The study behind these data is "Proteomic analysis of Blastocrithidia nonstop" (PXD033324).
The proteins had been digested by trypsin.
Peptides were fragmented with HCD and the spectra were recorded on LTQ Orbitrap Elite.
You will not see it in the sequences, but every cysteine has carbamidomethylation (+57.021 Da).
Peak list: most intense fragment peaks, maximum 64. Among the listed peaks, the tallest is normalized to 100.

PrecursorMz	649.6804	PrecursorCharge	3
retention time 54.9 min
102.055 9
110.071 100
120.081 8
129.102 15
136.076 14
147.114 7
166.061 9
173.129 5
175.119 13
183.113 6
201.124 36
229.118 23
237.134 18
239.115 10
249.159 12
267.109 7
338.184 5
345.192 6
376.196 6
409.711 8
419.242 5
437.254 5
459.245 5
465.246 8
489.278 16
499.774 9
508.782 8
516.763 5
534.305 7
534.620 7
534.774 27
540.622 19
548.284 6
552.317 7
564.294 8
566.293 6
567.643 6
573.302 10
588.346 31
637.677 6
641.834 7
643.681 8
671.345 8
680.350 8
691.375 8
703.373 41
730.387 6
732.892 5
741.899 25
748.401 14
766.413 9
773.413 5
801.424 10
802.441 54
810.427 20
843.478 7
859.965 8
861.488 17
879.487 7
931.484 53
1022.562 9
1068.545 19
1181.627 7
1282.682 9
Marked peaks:
102.06 → a1
110.07 → imm H
175.12 → y1
201.12 → a2
229.12 → b2
237.13 → VH internal
239.12 → HT internal
267.11 → HE internal
338.18 → VHT internal
376.20 → y3
437.25 → a4
465.25 → b4
489.28 → y4
499.77 → b9-H2O++
508.78 → b9++
534.77 → y9++
540.62 → y14+++
548.28 → b5-H2O
564.29 → b10-H2O++
566.29 → b5
573.30 → b10++
588.35 → y5
643.68 → precursor-H2O+++
671.35 → b12-H2O++
680.35 → b12++
691.38 → y12++
703.37 → y6
732.89 → y13-H2O++
741.90 → y13++
748.40 → b7-H2O
766.41 → b7
801.42 → y14-H2O++
802.44 → y7
810.43 → y14++
859.97 → y15++
861.49 → b8-H2O
879.49 → b8
931.48 → y8
1068.55 → y9
1181.63 → y10
1282.68 → y11
Rank 1: EVVHTVTLHEVDVINSR
Probability correct: 0.99
Alternatives: none found
Mods: none; Formula: C84H139N25O28; Mass error: -1.4 ppm; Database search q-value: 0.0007; Neutral mass: 1946.019 Da; Residues the ladder does not order: E1-V2, N15-S16